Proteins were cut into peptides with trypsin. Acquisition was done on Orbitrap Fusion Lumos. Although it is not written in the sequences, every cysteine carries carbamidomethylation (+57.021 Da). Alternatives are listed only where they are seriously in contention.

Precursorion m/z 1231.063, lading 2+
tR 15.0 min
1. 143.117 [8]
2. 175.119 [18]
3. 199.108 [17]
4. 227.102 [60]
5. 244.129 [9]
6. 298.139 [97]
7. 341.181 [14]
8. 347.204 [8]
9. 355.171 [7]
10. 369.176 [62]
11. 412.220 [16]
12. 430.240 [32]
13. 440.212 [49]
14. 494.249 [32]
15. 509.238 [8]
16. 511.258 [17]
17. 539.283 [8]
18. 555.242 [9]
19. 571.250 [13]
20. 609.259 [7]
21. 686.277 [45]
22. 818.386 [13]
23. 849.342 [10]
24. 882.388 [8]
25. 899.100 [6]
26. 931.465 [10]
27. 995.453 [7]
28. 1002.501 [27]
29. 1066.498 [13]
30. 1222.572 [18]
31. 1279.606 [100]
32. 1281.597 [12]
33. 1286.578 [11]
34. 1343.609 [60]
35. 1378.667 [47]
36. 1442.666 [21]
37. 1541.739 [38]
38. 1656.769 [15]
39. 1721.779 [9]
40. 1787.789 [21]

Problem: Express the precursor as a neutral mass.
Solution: 2460.111 Da = 2 × (m/z − 1.00728).

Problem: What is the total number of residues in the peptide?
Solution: A total of 23 residues.

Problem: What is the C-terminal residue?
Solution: R (arginine).

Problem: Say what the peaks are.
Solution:
* 175.119 = y1 +R
* 347.204 = y3 +TA
* 494.249 = y4 +M[Oxidation]
* 609.259 = y5 +D
* 882.388 = y7 +CL
* 995.453 = y8 +L
* 1066.498 = y9 +A
* 1286.578 = y11 +GY
* 1343.609 = y12 +G
* 1442.666 = y13 +V
* 539.283 = b6
* 430.240 = y4-CH4SO
* 818.386 = y7-CH4SO
* 931.465 = y8-CH4SO
* 1002.501 = y9-CH4SO
* 1279.606 = y12-CH4SO
* 1541.739 = y14-CH4SO
* 1656.769 = y15-CH4SO
* 1721.779 = b17-H2O
* 143.117 = a2
* 1222.572 = p-NH3++
* 298.139 = internal PEA
* 369.176 = internal PEAA
* 440.212 = internal PEAAA
* 571.250 = internal PEAAAM

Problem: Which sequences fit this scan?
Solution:
1. AVPEAAAMDYVGGYALCLDM[Oxidation]TAR (secure, 99%)

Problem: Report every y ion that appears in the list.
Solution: y1, y3, y4, y5, y7, y8, y9, y11, y12 and y13.